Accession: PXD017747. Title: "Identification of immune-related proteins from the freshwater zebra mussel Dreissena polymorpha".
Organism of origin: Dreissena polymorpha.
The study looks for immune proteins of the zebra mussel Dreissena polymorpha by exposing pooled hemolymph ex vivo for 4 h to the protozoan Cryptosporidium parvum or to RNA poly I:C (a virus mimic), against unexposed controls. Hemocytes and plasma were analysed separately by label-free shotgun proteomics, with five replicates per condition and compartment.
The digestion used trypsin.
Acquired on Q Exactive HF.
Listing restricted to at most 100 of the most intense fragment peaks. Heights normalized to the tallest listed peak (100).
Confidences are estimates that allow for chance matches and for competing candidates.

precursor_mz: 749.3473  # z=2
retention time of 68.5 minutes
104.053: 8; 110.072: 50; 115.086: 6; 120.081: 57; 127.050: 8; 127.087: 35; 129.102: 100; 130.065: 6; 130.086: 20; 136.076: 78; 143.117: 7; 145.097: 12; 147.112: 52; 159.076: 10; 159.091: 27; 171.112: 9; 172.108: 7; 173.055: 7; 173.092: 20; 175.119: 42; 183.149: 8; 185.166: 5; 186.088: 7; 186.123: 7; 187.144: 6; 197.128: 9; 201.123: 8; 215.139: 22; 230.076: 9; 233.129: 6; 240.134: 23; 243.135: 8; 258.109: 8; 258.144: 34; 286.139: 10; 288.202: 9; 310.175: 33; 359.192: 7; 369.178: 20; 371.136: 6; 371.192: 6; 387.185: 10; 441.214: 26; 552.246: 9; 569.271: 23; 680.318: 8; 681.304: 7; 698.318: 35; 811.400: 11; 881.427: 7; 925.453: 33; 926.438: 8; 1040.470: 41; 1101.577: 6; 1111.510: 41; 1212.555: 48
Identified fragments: {"y1": 147.112, "y2": 310.175, "y3": 441.214, "y4": 569.271, "y5": 698.318, "y6": 811.400, "y7": 925.453, "y8": 1040.470, "y9": 1111.510, "y10": 1212.555, "b2": 173.055, "b3": 286.139, "b4": 387.185, "y1-H2O": 129.102, "y1-NH3": 130.086, "y4-NH3": 552.246, "b4-H2O": 369.178, "a3": 258.144, "a4": 359.192, "internal GI-CO": 143.117, "internal TA-CO": 145.097, "internal GI": 171.112, "internal TA": 173.092, "internal IT-CO": 187.144, "internal IT-H2O": 197.128, "internal IT": 215.139, "internal DN": 230.076, "internal LE": 243.135, "internal EQ": 258.109, "internal LEQ": 371.192, "immonium M": 104.053, "immonium Y": 136.076}
Peptide candidates:
1. N(+0.98)GITADNLEQMYK, 98%
Mods: deamidation on N1
Share of listed intensity explained: 68%
Cleavages seen: 11 of 12
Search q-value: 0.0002
From protein: Large ribosomal subunit protein uL18 (DPMN_151457, A0A9D4J6Z2)
Residues: 229-241
Organism: Dreissena polymorpha